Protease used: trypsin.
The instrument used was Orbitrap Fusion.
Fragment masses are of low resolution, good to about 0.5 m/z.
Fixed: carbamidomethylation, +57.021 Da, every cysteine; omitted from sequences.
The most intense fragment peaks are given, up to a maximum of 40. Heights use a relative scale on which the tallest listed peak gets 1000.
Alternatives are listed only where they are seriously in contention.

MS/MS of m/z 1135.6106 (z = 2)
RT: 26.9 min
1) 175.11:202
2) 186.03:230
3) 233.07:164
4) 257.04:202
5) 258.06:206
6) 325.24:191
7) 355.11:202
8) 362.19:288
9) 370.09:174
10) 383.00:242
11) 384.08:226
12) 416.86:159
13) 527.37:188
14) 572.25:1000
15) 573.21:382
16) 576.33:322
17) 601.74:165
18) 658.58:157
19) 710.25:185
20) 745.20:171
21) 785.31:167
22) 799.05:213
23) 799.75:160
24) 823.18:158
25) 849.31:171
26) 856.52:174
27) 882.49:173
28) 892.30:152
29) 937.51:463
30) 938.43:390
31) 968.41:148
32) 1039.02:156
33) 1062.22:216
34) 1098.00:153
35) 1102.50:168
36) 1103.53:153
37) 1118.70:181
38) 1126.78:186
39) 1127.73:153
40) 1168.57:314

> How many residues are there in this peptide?
Residue count: 21.

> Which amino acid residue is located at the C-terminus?
Lysine (K)

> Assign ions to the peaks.
y3 (362.19), y5 (572.25), y8 (856.52), y10 (1102.50), b9 (968.41), b11 (1168.57), b12^2 (658.58), y9-H2O (937.51), precursor-H2O^2 (1126.78), y5 isotope (573.21)

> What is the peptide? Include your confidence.
IRNPAEEASTVFVGNLPINTK
Certainty: 99%

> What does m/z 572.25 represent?
The ion y5 gives the peak at m/z 572.25; it corresponds to the last 5 residues (PINTK), charge 1+.

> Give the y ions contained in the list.
y3, y5, y8 and y10.